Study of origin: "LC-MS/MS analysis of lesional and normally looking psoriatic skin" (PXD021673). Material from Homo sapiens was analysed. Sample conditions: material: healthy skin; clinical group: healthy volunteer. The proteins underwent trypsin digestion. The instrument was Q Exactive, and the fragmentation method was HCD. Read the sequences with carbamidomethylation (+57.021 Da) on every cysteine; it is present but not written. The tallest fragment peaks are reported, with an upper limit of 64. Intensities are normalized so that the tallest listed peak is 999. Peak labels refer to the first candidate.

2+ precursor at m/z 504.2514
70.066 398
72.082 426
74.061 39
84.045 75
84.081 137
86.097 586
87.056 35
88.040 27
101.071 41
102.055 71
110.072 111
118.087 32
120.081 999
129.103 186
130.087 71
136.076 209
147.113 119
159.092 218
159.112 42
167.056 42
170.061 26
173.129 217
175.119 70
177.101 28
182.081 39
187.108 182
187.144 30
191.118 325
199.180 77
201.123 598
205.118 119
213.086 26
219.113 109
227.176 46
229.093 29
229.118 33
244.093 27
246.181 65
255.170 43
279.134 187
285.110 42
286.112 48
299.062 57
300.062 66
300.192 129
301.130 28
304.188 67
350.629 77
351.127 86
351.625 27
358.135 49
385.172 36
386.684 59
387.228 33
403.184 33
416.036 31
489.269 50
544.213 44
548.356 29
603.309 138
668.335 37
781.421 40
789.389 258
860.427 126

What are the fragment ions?
147.113 (y1 +K); 246.181 (y2 +V); 489.269 (y4 +NE); 603.309 (y5 +N); 789.389 (y6 +W); 860.427 (y7 +A); 219.113 (b2 +FA); 129.103 (y1-H2O); 130.087 (y1-NH3); 386.684 (y6-NH3²⁺); 191.118 (a2); 358.135 (int(NNE)); 544.213 (int(WNNE)); 72.082 (immonium V); 84.045 (immonium E-H2O); 84.081 (immonium K-NH3); 87.056 (immonium N); 102.055 (immonium E); 120.081 (immonium F); 159.092 (immonium W)

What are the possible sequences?
* FAWNNEVK - 99%

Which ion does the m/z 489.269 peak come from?
Peak at m/z 489.269, assigned y4: the last 4 residues (NEVK), charge 1+.

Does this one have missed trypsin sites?
There are none.

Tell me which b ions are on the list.
b2.

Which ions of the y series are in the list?
y1, y2, y4, y5, y6 and y7.